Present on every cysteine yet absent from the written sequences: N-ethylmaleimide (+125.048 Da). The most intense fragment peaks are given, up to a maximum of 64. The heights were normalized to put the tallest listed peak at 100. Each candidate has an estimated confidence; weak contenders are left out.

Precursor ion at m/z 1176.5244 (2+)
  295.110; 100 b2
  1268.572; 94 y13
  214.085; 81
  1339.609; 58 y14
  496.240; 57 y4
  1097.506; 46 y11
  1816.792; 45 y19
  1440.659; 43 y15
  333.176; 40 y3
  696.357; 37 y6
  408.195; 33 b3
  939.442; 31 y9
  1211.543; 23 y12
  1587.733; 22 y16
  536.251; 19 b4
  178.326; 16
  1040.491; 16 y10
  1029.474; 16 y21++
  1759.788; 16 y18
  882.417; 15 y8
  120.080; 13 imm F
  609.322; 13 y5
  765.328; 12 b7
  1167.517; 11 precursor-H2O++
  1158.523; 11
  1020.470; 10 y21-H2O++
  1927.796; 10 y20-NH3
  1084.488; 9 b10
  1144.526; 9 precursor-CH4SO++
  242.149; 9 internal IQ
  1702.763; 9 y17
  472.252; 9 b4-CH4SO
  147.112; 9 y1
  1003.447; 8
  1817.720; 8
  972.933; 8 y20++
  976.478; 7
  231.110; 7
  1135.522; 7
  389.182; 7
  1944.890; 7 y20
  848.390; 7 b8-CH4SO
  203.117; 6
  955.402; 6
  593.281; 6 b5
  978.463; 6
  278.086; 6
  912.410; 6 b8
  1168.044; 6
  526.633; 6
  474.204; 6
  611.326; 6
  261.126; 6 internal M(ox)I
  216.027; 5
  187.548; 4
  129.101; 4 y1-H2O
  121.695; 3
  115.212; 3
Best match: FM(ox)IQGGDFTAGNGTGGESIYGEK, almost certain, 99%
Elemental formula: C101H150N26O37S
Precursor error: -1.4 ppm
Matched intensity: 80%
Bond coverage: 19 of 22
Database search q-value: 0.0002
Precursor neutral mass: 2351.034 Da
Stretches of unproven order: F1-M2, G16-E17, G21-E22

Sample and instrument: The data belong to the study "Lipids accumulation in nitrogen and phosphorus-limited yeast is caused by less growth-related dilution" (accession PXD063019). Species listed for the study: Yarrowia lipolytica and Rhodotorula toruloides. The proteins underwent trypsin digestion. Ions fragmented via HCD.